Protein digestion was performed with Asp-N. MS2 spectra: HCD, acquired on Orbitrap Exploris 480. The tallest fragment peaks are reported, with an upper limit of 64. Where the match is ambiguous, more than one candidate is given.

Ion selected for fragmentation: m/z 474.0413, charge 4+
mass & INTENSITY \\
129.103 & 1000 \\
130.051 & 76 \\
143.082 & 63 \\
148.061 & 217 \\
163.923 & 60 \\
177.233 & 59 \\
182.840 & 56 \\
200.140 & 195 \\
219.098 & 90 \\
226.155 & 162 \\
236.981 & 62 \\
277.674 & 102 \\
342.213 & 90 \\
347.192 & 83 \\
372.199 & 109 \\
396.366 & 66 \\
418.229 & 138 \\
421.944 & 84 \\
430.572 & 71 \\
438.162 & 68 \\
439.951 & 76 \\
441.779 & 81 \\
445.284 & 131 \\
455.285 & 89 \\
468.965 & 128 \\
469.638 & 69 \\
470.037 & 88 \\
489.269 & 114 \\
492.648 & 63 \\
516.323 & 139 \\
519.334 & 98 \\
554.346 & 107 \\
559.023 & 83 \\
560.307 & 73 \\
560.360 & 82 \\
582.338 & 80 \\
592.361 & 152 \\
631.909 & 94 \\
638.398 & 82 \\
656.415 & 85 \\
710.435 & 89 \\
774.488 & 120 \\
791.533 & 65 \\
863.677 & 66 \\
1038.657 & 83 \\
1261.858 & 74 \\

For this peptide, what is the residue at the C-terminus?
E = glutamate.

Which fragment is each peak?
y1-H2O at 130.05 | internal AA at 143.08 | y1 at 148.06 | internal KA at 200.14 | y2 at 219.10 | internal KP at 226.16 | internal KAAA at 342.21 | y3 at 347.19 | b3 at 372.20 | y4 at 418.23 | b12^3 at 445.28 | b8^2 at 455.29 | b13^3 at 468.97 | y5 at 489.27 | b14^3 at 492.65 | b15^3 at 516.32 | b9^2 at 519.33 | a5 at 554.35 | b16^3 at 559.02 | y6 at 560.31 | b5 at 582.34 | y12^2 at 592.36 | b11^2 at 631.91 | y13^2 at 656.42 | b6 at 710.44

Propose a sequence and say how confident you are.
SQRPIKAKKPKAAAAKAE [confident]

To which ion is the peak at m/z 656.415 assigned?
The annotation at m/z 656.415 is y13^2, which stands for the last 13 residues (KAKKPKAAAAKAE), charge 2+.

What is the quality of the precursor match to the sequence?
Calculation gives m/z 474.0403, hence an error of +2.2 ppm.

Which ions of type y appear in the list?
y1, y2, y3, y4, y5, y6, y12 and y13.

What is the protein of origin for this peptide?
Large ribosomal subunit protein eL28 (LOC113499812, A0A7E5W7E8), residues 122 to 139.